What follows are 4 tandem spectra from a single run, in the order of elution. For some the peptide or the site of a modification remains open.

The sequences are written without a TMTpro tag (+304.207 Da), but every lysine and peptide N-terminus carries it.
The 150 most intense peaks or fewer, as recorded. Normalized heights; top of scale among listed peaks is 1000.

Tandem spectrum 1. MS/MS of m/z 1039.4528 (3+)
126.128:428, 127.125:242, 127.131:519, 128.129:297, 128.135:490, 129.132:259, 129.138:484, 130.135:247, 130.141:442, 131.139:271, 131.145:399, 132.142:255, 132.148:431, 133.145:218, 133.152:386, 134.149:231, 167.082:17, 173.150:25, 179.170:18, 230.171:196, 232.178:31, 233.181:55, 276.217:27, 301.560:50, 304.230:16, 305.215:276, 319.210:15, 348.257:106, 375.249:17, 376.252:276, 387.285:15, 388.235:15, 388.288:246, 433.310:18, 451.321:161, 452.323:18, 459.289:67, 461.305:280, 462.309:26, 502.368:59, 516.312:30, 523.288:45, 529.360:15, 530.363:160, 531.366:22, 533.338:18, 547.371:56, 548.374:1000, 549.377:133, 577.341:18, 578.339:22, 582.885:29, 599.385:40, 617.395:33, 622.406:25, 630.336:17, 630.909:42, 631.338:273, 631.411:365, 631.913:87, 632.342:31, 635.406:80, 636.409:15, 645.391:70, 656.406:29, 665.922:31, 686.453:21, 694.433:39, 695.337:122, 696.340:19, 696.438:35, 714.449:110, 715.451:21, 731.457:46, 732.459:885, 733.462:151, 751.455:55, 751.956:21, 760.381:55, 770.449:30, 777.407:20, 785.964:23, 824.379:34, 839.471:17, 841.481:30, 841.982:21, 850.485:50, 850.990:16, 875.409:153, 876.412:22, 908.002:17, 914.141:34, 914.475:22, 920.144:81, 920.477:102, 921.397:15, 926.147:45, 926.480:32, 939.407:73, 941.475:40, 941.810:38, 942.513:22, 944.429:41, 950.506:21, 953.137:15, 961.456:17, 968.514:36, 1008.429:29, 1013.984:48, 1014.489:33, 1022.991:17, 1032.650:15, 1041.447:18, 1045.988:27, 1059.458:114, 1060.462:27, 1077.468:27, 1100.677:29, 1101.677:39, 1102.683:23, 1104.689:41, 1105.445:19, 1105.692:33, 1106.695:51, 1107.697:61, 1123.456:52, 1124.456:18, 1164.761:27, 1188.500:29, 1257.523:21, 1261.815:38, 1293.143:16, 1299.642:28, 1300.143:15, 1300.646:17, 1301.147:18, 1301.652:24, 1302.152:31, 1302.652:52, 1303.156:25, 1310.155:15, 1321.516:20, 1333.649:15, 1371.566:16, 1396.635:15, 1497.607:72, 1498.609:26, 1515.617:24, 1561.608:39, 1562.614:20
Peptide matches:
1. AM[Oxidation]GDEDS[Phospho]DES[Phospho]GGGS[Phospho]PKPSPK (secure, 98%)
Interpreted peaks:
m/z 126.128: tag reporter
m/z 127.125: tag reporter
m/z 127.131: tag reporter
m/z 128.129: tag reporter
m/z 128.135: tag reporter
m/z 129.132: tag reporter
m/z 129.138: tag reporter
m/z 130.135: tag reporter
m/z 130.141: tag reporter
m/z 131.139: tag reporter
m/z 131.145: tag reporter
m/z 132.142: tag reporter
m/z 132.148: tag reporter
m/z 133.145: tag reporter
m/z 133.152: tag reporter
m/z 134.149: tag reporter
m/z 305.215: cleaved tag
m/z 348.257: a1
m/z 376.252: b1
m/z 433.310: y1-H2O
m/z 451.321: y1
m/z 452.323: y1 M+1
m/z 459.289: b2-CH4SO
m/z 516.312: b3-CH4SO
m/z 523.288: b2
m/z 530.363: y2-H2O
m/z 531.366: y2-H2O M+1
m/z 548.374: y2
m/z 549.377: y2 M+1
m/z 582.885: y5 2+
m/z 617.395: y3-H2O
m/z 622.406: y6-H2O 2+
m/z 631.338: b4-CH4SO
m/z 631.411: y6 2+
m/z 631.913: y6 2+ M+1
m/z 632.342: b4-CH4SO M+1
m/z 635.406: y3
m/z 636.409: y3 M+1
m/z 665.922: y7-H3PO4 2+
m/z 694.433: y8-H3PO4 2+
m/z 695.337: b4
m/z 696.340: b4 M+1
m/z 714.449: y4-H2O
m/z 715.451: y4-H2O M+1
m/z 732.459: y4
m/z 733.462: y4 M+1
m/z 751.455: y10-H3PO4 2+
m/z 751.956: y10-H3PO4 2+ M+1
m/z 760.381: b5-CH4SO
m/z 824.379: b5
m/z 875.409: b6-CH4SO
m/z 876.412: b6-CH4SO M+1
m/z 921.397: b6-H2O
m/z 939.407: b6
m/z 1008.429: b7-H3PO4
m/z 1123.456: b8-H3PO4
m/z 1124.456: b8-H3PO4 M+1
m/z 1164.761: y5
m/z 1261.815: y6

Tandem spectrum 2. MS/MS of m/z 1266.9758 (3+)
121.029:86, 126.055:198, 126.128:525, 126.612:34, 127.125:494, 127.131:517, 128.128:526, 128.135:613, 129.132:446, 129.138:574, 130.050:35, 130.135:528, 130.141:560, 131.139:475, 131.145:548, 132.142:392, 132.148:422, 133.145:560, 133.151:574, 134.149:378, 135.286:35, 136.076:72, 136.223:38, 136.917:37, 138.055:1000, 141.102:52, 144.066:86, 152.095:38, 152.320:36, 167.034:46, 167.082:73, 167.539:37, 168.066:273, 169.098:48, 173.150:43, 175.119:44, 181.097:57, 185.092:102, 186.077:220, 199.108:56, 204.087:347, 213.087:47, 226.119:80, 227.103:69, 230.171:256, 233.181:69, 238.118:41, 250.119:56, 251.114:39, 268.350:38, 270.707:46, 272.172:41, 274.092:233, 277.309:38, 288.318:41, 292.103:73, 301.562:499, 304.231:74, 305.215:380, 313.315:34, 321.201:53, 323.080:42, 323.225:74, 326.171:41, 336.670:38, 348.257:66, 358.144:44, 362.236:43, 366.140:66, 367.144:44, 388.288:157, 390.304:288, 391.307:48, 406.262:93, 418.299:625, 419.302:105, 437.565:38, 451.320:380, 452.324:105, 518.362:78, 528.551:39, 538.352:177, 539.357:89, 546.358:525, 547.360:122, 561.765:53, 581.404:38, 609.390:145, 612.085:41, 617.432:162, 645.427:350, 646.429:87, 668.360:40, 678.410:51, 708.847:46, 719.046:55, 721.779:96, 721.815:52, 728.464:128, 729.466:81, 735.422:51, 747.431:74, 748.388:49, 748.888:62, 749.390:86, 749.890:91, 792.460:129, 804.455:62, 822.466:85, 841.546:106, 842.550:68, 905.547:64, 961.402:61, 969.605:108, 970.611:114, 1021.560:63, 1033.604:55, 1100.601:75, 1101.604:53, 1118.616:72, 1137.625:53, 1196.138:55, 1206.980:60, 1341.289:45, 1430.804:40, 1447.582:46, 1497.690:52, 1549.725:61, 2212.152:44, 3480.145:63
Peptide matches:
1. LQVM[Oxidation]IQPSEDIVRPENGPEQPQAGSS[Phospho]ASK selected as M+2 (favoured, 80%)
2. LQVM[Oxidation]IQPSEDIVRPENGPEQPQAGS[Phospho]SASK selected as M+2 (outside chance, 10%)
These differ only in where the modification sits.
Interpreted peaks (top candidate):
m/z 126.128: tag reporter
m/z 127.125: tag reporter
m/z 127.131: tag reporter
m/z 128.128: tag reporter
m/z 128.135: tag reporter
m/z 129.132: tag reporter
m/z 129.138: tag reporter
m/z 130.135: tag reporter
m/z 130.141: tag reporter
m/z 131.139: tag reporter
m/z 131.145: tag reporter
m/z 132.142: tag reporter
m/z 132.148: tag reporter
m/z 133.145: tag reporter
m/z 133.151: tag reporter
m/z 134.149: tag reporter
m/z 305.215: cleaved tag
m/z 390.304: a1
m/z 391.307: a1 M+1
m/z 418.299: b1
m/z 419.302: b1 M+1
m/z 451.320: y1
m/z 452.324: y1 M+1
m/z 518.362: a2
m/z 538.352: y2
m/z 539.357: y2 M+1
m/z 546.358: b2
m/z 547.360: b2 M+1
m/z 609.390: y3
m/z 617.432: a3
m/z 645.427: b3
m/z 646.429: b3 M+1
m/z 678.410: y4-H3PO4
m/z 728.464: b4-CH4SO
m/z 729.466: b4-CH4SO M+1
m/z 792.460: b4
m/z 822.466: y6-H3PO4
m/z 841.546: b5-CH4SO
m/z 842.550: b5-CH4SO M+1
m/z 905.547: b5
m/z 969.605: b6-CH4SO
m/z 970.611: b6-CH4SO M+1
m/z 1021.560: y8-H3PO4
m/z 1033.604: b6
m/z 1118.616: y9-H3PO4

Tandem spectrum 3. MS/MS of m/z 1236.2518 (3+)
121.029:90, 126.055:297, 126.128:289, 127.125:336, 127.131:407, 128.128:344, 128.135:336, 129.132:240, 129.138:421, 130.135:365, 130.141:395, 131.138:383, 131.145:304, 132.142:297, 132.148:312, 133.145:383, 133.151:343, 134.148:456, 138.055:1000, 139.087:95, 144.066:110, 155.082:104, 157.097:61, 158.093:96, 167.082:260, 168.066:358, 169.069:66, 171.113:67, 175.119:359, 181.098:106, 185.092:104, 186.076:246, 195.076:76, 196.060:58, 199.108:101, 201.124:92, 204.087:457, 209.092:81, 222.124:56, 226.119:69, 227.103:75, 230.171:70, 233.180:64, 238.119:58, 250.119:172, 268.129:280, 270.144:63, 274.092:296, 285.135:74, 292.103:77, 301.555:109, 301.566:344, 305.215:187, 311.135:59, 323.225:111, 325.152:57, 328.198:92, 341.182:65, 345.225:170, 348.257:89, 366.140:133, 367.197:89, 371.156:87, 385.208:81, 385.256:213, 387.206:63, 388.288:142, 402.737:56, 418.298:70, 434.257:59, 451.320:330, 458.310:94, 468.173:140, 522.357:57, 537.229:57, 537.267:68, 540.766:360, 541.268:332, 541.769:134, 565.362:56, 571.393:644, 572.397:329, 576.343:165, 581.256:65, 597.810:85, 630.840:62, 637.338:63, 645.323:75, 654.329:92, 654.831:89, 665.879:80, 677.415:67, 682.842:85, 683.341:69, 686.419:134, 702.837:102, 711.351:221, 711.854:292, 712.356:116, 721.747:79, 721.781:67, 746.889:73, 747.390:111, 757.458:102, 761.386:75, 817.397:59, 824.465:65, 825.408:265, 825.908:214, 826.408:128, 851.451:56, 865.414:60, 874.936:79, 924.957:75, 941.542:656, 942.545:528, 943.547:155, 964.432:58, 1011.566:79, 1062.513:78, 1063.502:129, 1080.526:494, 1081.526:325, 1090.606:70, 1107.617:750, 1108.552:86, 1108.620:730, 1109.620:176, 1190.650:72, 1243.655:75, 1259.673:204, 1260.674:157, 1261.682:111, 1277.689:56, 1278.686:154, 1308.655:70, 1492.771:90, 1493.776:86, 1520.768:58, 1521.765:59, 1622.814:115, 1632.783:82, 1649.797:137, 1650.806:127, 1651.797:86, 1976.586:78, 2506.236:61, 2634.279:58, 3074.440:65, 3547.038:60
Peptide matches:
1. RDTSSNDINGGVEPTPSTVST[Phospho]PS[Phospho]PSADLLGLR selected as M+2 (uncertain, 55%)
2. RDTSSNDINGGVEPT[Phospho]PSTVSTPS[Phospho]PSADLLGLR selected as M+2 (outside chance, 10%)
3. RDTSSNDINGGVEPTPSTVS[Phospho]TPS[Phospho]PSADLLGLR selected as M+2 (outside chance, 10%)
4. RDTSSNDINGGVEPTPS[Phospho]TVSTPS[Phospho]PSADLLGLR selected as M+2 (outside chance, 5%)
These differ only in where the modification sits.
Interpreted peaks (top candidate):
m/z 126.128: tag reporter
m/z 127.125: tag reporter
m/z 127.131: tag reporter
m/z 128.128: tag reporter
m/z 128.135: tag reporter
m/z 129.132: tag reporter
m/z 129.138: tag reporter
m/z 130.135: tag reporter
m/z 130.141: tag reporter
m/z 131.138: tag reporter
m/z 131.145: tag reporter
m/z 132.142: tag reporter
m/z 132.148: tag reporter
m/z 133.145: tag reporter
m/z 133.151: tag reporter
m/z 134.148: tag reporter
m/z 158.093: y1-NH3
m/z 175.119: y1
m/z 305.215: cleaved tag
m/z 328.198: y3-NH3
m/z 345.225: y3
m/z 371.156: internal PSAD
m/z 385.208: internal PSTV
m/z 458.310: y4
m/z 540.766: b7 2+
m/z 541.268: b7 2+ M+1
m/z 541.769: b7 2+ M+2
m/z 571.393: y5
m/z 572.397: y5 M+1
m/z 576.343: b2
m/z 645.323: b9-H2O 2+
m/z 654.329: b9 2+
m/z 654.831: b9 2+ M+1
m/z 682.842: b10 2+
m/z 683.341: b10 2+ M+1
m/z 686.419: y6
m/z 702.837: b11-NH3 2+
m/z 711.351: b11 2+
m/z 711.854: b11 2+ M+1
m/z 712.356: b11 2+ M+2
m/z 747.390: b4-NH3
m/z 757.458: y7
m/z 825.408: b13 2+
m/z 825.908: b13 2+ M+1
m/z 826.408: b13 2+ M+2
m/z 851.451: b5
m/z 865.414: b14-NH3 2+
m/z 941.542: y9
m/z 942.545: y9 M+1
m/z 943.547: y9 M+2
m/z 1062.513: b7-H2O
m/z 1063.502: b7-NH3
m/z 1080.526: b7
m/z 1081.526: b7 M+1
m/z 1107.617: y11-H3PO4
m/z 1108.620: y11-H3PO4 M+1
m/z 1109.620: y11-H3PO4 M+2
m/z 1492.771: a12
m/z 1493.776: a12 M+1
m/z 1520.768: b12
m/z 1521.765: b12 M+1
m/z 1632.783: b13-NH3
m/z 1649.797: b13
m/z 1650.806: b13 M+1
m/z 1651.797: b13 M+2

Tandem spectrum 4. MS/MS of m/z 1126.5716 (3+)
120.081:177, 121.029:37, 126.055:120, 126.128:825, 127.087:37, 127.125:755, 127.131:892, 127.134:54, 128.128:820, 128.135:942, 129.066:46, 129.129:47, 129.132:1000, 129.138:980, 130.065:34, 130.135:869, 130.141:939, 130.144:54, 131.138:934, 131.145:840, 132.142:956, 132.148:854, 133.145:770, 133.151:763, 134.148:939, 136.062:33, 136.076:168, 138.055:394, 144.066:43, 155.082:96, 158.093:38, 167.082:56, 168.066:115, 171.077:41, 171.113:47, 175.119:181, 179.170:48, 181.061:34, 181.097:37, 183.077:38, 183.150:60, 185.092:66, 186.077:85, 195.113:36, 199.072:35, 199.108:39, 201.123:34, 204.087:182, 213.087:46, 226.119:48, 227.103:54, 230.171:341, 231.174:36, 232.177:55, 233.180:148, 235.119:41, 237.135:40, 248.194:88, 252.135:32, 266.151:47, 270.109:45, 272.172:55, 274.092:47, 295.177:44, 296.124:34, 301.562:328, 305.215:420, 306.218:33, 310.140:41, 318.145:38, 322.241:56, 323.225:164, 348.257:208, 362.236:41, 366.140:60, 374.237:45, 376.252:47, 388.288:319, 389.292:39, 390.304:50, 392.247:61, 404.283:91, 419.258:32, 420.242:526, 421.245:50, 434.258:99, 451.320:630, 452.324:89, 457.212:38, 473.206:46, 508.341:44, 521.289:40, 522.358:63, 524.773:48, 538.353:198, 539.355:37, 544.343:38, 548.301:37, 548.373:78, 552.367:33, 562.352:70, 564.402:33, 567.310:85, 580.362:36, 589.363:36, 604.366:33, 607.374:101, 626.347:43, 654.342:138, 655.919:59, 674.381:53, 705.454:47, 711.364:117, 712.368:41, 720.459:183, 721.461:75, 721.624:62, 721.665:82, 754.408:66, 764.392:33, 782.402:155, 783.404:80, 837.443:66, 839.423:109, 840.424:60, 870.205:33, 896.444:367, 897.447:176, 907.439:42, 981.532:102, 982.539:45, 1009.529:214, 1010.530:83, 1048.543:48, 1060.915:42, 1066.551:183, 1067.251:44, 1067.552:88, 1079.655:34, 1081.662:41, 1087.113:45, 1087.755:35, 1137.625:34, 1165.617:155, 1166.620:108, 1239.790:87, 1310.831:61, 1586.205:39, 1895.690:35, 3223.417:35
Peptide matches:
1. DFSGAGGIGVFSESSS[Phospho]VASKLS[Phospho]SK selected as M+1 (outside chance, 35%)
2. DFSGAGGIGVFSES[Phospho]SSVASKLS[Phospho]SK selected as M+1 (outside chance, 20%)
3. DFSGAGGIGVFSESS[Phospho]SVASKLS[Phospho]SK selected as M+1 (outside chance, 20%)
4. DFSGAGGIGVFS[Phospho]ESSSVASKLS[Phospho]SK selected as M+1 (outside chance, 20%)
These differ only in where the modification sits.
Interpreted peaks (top candidate):
m/z 120.081: imm(F)
m/z 126.128: tag reporter
m/z 127.125: tag reporter
m/z 127.131: tag reporter
m/z 127.134: tag reporter
m/z 128.128: tag reporter
m/z 128.135: tag reporter
m/z 129.129: tag reporter
m/z 129.132: tag reporter
m/z 129.138: tag reporter
m/z 130.135: tag reporter
m/z 130.141: tag reporter
m/z 130.144: tag reporter
m/z 131.138: tag reporter
m/z 131.145: tag reporter
m/z 132.142: tag reporter
m/z 132.148: tag reporter
m/z 133.145: tag reporter
m/z 133.151: tag reporter
m/z 134.148: tag reporter
m/z 305.215: cleaved tag
m/z 306.218: cleaved tag M+1
m/z 392.247: a1
m/z 420.242: b1
m/z 421.245: b1 M+1
m/z 451.320: y1
m/z 452.324: y1 M+1
m/z 538.353: y2
m/z 539.355: y2 M+1
m/z 567.310: b2
m/z 607.374: y3-H3PO4
m/z 626.347: a3
m/z 654.342: b3
m/z 655.919: y7-H3PO4 2+
m/z 705.454: y8-H3PO4 2+
m/z 711.364: b4
m/z 712.368: b4 M+1
m/z 720.459: y4-H3PO4
m/z 721.461: y4-H3PO4 M+1
m/z 754.408: a5
m/z 764.392: b5-H2O
m/z 782.402: b5
m/z 783.404: b5 M+1
m/z 839.423: b6
m/z 840.424: b6 M+1
m/z 896.444: b7
m/z 897.447: b7 M+1
m/z 981.532: a8
m/z 982.539: a8 M+1
m/z 1009.529: b8
m/z 1010.530: b8 M+1
m/z 1048.543: b9-H2O
m/z 1066.551: b9
m/z 1067.552: b9 M+1
m/z 1137.625: a10
m/z 1165.617: b10
m/z 1166.620: b10 M+1
m/z 1239.790: y6-H3PO4
m/z 1310.831: y7-H3PO4

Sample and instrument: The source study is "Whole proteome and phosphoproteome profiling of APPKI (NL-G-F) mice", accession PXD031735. The material is from Mus musculus. Sample details: material: brain. Proteins were cut into peptides with trypsin. Spectra were recorded on Q Exactive HF using HCD fragmentation.